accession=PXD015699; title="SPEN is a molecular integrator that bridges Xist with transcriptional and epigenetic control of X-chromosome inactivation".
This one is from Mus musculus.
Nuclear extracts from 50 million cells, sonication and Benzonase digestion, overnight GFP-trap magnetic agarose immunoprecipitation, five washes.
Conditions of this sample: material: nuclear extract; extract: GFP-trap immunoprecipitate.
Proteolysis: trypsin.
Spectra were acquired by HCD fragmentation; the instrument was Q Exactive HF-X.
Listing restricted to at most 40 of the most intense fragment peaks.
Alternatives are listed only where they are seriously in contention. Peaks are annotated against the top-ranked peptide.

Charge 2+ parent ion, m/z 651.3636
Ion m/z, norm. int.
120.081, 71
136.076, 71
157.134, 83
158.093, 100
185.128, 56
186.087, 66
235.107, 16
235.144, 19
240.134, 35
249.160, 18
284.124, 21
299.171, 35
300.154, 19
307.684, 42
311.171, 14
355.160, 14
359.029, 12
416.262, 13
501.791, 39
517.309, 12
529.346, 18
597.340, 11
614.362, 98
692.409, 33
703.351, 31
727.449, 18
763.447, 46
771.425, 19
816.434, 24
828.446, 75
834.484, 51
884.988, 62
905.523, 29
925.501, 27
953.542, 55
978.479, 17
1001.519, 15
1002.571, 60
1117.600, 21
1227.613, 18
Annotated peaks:
ion	m/z
y1-NH3	158.093
a2	157.134
imm Y	136.076
y9	1002.571
b2	185.128
y7	834.484
y6	763.447
y9^2	501.791
int. PAA	240.134
y5	692.409
y8	905.523
int. DPA	284.124
y10	1117.600
b3	300.154
y4	529.346
int. AY	235.107
int. PAAA	311.171
int. DPAA	355.160
y3	416.262
Proposed peptide: ALDPAAAYLLQR
Confidence: 99%
Could also be: none found
PTMs: none | Formula: C59H96N16O17 | Mass error: -1.0 ppm | Bond coverage: 8 of 11 | Protein's organism: Mus musculus | Observed mass: 1300.713 Da | Residues the ladder does not order: A1-L2, L10-R12
Likely interfering peptide: NALNGIRFDPEIPQTLR/3 at m/z 652.02, with b2 186.087, b3 299.171, y4 517.309, y5 614.362, y6 727.449, y8 953.542, b9 1001.519, b11 1227.613